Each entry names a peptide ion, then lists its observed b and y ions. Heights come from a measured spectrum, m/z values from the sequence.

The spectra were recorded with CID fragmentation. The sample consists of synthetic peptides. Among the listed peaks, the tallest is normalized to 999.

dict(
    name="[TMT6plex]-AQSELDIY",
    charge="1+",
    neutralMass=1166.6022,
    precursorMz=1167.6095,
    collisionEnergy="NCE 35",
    peakList={429.266: (30, "b_2"), 516.298: (30, "b_3"), 645.341: (150, "b_4"), 758.425: (120, "b_5"), 873.452: (999, "b_6"), 986.536: (549, "b_7")}
)

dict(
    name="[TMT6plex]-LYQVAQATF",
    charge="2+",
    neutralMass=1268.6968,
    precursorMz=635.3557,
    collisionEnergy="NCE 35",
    peakList={267.134: (428, "y_2"), 338.171: (190, "y_3"), 343.254: (95, "b_1"), 466.230: (238, "y_4"), 506.318: (143, "b_2"), 537.267: (238, "y_5"), 733.445: (523, "b_4"), 764.394: (48, "y_7"), 804.482: (571, "b_5"), 927.457: (48, "y_8"), 932.540: (809, "b_6"), 1003.577: (999, "b_7")}
)

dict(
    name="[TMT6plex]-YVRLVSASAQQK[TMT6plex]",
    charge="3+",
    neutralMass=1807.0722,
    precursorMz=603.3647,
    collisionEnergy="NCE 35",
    peakList={324.705: (61, "b_3²⁺"), 352.219: (15, "y_4²⁺"), 376.276: (257, "y_1"), 381.247: (30, "b_4²⁺"), 393.234: (45, "b_1"), 395.735: (15, "y_5²⁺"), 430.781: (76, "b_5²⁺"), 474.769: (91, "y_7²⁺"), 492.302: (182, "b_2"), 504.334: (333, "y_2"), 509.816: (76, "b_7²⁺"), 524.303: (30, "y_8²⁺"), 553.332: (333, "b_8²⁺"), 580.845: (242, "y_9²⁺"), 588.851: (999, "b_9²⁺"), 632.393: (212, "y_3"), 648.403: (15, "b_3"), 652.880: (333, "b_10²⁺"), 658.896: (30, "y_10²⁺"), 703.430: (166, "y_4"), 708.430: (166, "y_11²⁺"), 716.909: (242, "b_11²⁺"), 790.462: (348, "y_5"), 860.556: (61, "b_5"), 861.499: (106, "y_6"), 948.531: (76, "y_7"), 1018.625: (30, "b_7"), 1047.600: (61, "y_8"), 1105.657: (30, "b_8"), 1160.684: (30, "y_9"), 1176.694: (45, "b_9"), 1304.752: (45, "b_10")}
)

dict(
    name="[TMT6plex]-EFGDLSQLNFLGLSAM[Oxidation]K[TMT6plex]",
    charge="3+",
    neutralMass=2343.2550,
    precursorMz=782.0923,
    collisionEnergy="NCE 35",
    peakList={359.213: (100, "b_1"), 376.276: (500, "y_1"), 397.736: (50, "y_5²⁺"), 426.247: (50, "y_6²⁺"), 482.789: (100, "y_7²⁺"), 506.281: (50, "b_2"), 523.311: (699, "y_2"), 556.323: (100, "y_8²⁺"), 563.303: (50, "b_3"), 594.348: (849, "y_3"), 669.886: (50, "y_10²⁺"), 678.330: (100, "b_4"), 681.380: (999, "y_4"), 791.414: (300, "b_5"), 794.464: (150, "y_5"), 833.974: (50, "y_13²⁺"), 851.486: (599, "y_6"), 878.446: (100, "b_6"), 964.570: (100, "y_7"), 1006.504: (200, "b_7"), 1119.588: (150, "b_8"), 1233.631: (100, "b_9"), 1380.700: (50, "b_10"), 1493.784: (100, "b_11")}
)

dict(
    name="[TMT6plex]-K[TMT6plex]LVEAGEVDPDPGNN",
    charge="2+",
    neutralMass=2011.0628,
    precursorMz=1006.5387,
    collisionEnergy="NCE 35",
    peakList={401.178: (190, "y_4"), 587.428: (30, "b_1"), 593.366: (70, "b_7²⁺"), 613.258: (170, "y_6"), 642.900: (60, "b_8²⁺"), 700.512: (629, "b_2"), 728.285: (50, "y_7"), 748.940: (30, "b_10²⁺"), 799.581: (50, "b_3"), 806.453: (999, "b_11²⁺"), 827.353: (10, "y_8"), 883.490: (20, "b_13²⁺"), 928.623: (80, "b_4"), 940.512: (60, "b_14²⁺"), 1056.682: (20, "b_6"), 1084.454: (10, "y_11"), 1185.724: (80, "b_7"), 1284.793: (160, "b_8"), 1399.820: (589, "b_9"), 1611.899: (240, "b_11")}
)

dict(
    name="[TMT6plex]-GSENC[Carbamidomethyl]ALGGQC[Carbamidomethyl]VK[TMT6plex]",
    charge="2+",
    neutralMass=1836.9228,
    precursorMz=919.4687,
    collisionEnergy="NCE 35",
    peakList={374.224: (40, "b_2"), 376.276: (340, "y_1"), 475.344: (170, "y_2"), 503.266: (140, "b_3"), 617.309: (130, "b_4"), 635.375: (200, "y_3"), 763.433: (80, "y_4"), 776.376: (40, "y_12²⁺"), 777.340: (240, "b_5"), 820.455: (410, "y_5"), 848.377: (539, "b_6"), 877.476: (999, "y_6"), 961.461: (539, "b_7"), 990.560: (360, "y_7"), 1018.482: (260, "b_8"), 1061.598: (240, "y_8"), 1075.504: (120, "b_9"), 1203.562: (210, "b_10"), 1221.628: (150, "y_9"), 1335.671: (300, "y_10"), 1363.593: (140, "b_11"), 1462.662: (280, "b_12"), 1464.714: (40, "y_11"), 1551.746: (30, "y_12")}
)

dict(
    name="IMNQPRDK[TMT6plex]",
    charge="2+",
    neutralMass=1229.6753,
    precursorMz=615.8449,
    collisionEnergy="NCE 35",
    peakList={245.132: (81, "b_2"), 359.175: (151, "b_3"), 372.732: (314, "y_4²⁺"), 376.276: (999, "y_1"), 428.211: (139, "b_7²⁺"), 436.761: (174, "y_5²⁺"), 487.233: (244, "b_4"), 491.303: (256, "y_2"), 493.783: (395, "y_6²⁺"), 559.303: (256, "y_7²⁺"), 584.286: (639, "b_5"), 647.404: (46, "y_3"), 740.387: (105, "b_6"), 744.457: (209, "y_4"), 855.414: (604, "b_7"), 872.515: (70, "y_5"), 986.558: (116, "y_6"), 1117.599: (23, "y_7")}
)